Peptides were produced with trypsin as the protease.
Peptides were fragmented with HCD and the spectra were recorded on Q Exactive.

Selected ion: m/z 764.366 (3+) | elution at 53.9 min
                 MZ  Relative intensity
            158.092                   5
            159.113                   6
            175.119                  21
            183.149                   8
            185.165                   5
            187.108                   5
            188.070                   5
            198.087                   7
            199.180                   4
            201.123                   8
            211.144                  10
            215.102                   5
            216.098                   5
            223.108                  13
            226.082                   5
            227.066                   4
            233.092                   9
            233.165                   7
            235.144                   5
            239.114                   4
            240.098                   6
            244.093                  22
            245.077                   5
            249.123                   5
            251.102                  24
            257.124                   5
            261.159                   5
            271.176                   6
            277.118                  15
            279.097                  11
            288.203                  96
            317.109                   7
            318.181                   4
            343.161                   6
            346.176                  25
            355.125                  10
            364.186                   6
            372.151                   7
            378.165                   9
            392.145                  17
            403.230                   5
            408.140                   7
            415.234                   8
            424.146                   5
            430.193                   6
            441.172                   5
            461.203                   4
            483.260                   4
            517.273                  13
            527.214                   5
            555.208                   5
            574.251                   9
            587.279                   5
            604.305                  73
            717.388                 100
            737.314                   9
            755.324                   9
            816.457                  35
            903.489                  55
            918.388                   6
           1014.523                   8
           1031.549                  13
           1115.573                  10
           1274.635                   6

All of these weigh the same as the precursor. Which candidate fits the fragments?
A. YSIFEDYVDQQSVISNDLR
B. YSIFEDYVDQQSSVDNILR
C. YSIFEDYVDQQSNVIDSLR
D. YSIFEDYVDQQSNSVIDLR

YSIFEDYVDQQSVISNDLR, candidate A. In terms of matched b and y ions, the counts are 14 for A, 10 for B, 10 for C and 11 for D.

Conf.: 99%
Peak annotations:
158.09	y1-NH3
159.11	SV-CO internal
175.12	y1
187.11	SV internal
198.09	QS-H2O internal
201.12	SI internal
215.10	VD internal
216.10	QS internal
223.11	a2
227.07	ED-H2O internal
233.09	b2-H2O
233.17	IF-CO internal
244.09	DQ internal
245.08	ED internal
249.12	FE-CO internal
251.10	b2
257.12	QQ internal
261.16	IF internal
271.18	y2-NH3
277.12	FE internal
279.10	DY internal
288.20	y2
317.11	SND internal
343.16	VDQ internal
346.18	b3-H2O
364.19	b3
372.15	DQQ internal
378.17	DYV internal
392.15	FED internal
403.23	y3
408.14	EDY internal
430.19	ISND internal
517.27	y4
555.21	FEDY internal
587.28	y5-NH3
604.31	y5
717.39	y6
737.31	b6-H2O
755.32	b6
816.46	y7
903.49	y8
918.39	b7
1014.52	y9-NH3
1031.55	y9
1274.64	y11